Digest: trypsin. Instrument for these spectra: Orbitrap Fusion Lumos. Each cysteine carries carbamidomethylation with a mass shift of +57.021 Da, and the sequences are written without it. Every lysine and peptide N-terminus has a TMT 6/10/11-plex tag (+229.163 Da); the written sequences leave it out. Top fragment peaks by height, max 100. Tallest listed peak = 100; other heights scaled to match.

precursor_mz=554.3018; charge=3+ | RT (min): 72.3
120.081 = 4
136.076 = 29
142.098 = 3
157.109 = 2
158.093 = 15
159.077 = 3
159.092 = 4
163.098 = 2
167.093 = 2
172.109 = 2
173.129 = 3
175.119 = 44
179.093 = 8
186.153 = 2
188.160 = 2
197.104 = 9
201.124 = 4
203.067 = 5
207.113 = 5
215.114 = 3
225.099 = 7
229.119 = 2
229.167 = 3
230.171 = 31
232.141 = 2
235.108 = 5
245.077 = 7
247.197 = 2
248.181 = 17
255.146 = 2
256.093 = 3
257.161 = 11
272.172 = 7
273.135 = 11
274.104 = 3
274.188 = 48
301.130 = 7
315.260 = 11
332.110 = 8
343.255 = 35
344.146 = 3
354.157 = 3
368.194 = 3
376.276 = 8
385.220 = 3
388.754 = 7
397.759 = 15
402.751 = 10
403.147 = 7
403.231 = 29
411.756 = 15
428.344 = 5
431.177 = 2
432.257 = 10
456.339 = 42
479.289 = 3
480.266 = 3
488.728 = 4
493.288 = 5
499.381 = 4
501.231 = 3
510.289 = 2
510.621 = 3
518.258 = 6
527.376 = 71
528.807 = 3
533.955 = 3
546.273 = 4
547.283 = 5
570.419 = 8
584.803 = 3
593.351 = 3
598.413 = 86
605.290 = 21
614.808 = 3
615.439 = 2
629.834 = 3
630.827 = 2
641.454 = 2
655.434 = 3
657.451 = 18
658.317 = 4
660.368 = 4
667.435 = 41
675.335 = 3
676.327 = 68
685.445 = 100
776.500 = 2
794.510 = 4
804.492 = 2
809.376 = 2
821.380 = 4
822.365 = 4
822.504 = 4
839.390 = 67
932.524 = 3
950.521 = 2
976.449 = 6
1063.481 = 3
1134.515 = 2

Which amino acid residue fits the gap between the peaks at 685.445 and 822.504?
The gap amounts to 137.059; the matching residue is histidine (H) at residue mass 137.059.

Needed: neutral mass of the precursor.
It comes to 1659.884 Da, via (m/z − 1.00728) × 3.

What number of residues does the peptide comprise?
Its length is 13 residues.

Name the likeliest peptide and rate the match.
LLAASHYASDEVR (99%)

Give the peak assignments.
- 175.119: y1 +R
- 274.188: y2 +V
- 403.231: y3 +E
- 518.258: y4 +D
- 605.290: y5 +S
- 676.327: y6 +A
- 839.390: y7 +Y
- 976.449: y8 +H
- 488.728: y8++
- 1063.481: y9 +S
- 1134.515: y10 +A
- 343.255: b1 +L
- 456.339: b2 +L
- 527.376: b3 +A
- 598.413: b4 +A
- 685.445: b5 +S
- 822.504: b6 +H
- 411.756: b6++
- 493.288: b7++ +Y
- 528.807: b8++ +A
- 629.834: b10++ +SD
- 157.109: y1-H2O
- 158.093: y1-NH3
- 257.161: y2-NH3
- 385.220: y3-H2O
- 501.231: y4-NH3
- 658.317: y6-H2O
- 821.380: y7-H2O
- 822.365: y7-NH3
- 667.435: b5-H2O
- 804.492: b6-H2O
- 402.751: b6-H2O++
- 315.260: a1
- 428.344: a2
- 499.381: a3
- 570.419: a4
- 657.451: a5
- 794.510: a6
- 159.077: internal AS
- 197.104: internal SH-CO
- 201.124: internal EV-CO
- 203.067: internal SD
- 207.113: internal YA-CO
- 225.099: internal SH
- 229.119: internal EV
- 235.108: internal YA
- 245.077: internal DE
- 256.093: internal ASD-H2O
- 273.135: internal HY-CO
- 274.104: internal ASD
- 301.130: internal HY
- 332.110: internal SDE
- 344.146: internal DEV
- 403.147: internal ASDE
- 431.177: internal SDEV
- 136.076: immonium Y
- 230.171: intact tag

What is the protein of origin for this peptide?
Spectrin alpha chain, non-erythrocytic 1 (Sptan1, P16546), residues 427 to 439.

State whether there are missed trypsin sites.
No site was missed.